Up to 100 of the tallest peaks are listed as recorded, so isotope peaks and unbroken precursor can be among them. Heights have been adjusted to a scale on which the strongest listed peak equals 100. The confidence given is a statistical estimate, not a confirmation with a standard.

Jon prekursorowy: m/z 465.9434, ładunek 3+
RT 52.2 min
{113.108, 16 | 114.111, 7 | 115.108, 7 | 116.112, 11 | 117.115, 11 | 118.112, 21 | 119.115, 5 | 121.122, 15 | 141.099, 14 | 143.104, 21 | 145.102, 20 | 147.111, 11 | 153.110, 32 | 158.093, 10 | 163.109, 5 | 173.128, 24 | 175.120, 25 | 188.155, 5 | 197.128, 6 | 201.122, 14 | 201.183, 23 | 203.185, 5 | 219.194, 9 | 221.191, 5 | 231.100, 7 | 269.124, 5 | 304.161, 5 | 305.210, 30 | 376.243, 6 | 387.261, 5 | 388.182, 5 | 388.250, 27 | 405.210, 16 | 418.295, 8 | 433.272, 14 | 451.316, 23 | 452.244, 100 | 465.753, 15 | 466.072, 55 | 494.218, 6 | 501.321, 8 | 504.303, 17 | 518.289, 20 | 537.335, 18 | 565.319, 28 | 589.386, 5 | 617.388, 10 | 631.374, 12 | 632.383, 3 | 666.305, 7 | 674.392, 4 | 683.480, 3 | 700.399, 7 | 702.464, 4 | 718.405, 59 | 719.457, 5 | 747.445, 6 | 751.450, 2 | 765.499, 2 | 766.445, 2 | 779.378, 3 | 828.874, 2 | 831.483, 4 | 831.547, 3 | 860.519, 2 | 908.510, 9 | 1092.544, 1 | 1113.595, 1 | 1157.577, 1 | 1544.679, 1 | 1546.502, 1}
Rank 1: (+304.21)-M(+15.99)LISILTER
Conf.: very strong, 99%
PTMs: an iTRAQ 8-plex tag on the N-terminus and oxidation on M1 | Chemical formula: C54[13C]7H110N15[15N]O18S | Explained intensity: 49% | Taxon: Homo sapiens | Precursor neutral mass: 1394.808 Da | Residues whose order the peaks leave open: none
Fragment annotation: 113.11 = reporter ion; 114.11 = reporter ion; 115.11 = reporter ion; 116.11 = reporter ion; 117.12 = reporter ion; 118.11 = reporter ion; 119.12 = reporter ion; 121.12 = reporter ion; 158.09 = y1-NH3; 175.12 = y1; 304.16 = y2; 305.21 = cleaved tag; 388.18 = y3-NH3; 405.21 = y3; 452.24 = b1; 518.29 = y4; 537.34 = a2; 565.32 = b2; 631.37 = y5; 632.38 = y5 isotope; 700.40 = y6-H2O; 718.41 = y6; 747.45 = b4-H2O; 831.48 = y7; 860.52 = b5-H2O

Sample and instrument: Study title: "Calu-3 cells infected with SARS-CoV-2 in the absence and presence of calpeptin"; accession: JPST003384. Sample origin: Homo sapiens. Sample details: strain: Calu-3; material: cells. Enzyme: trypsin. Spectra from TripleTOF 5600.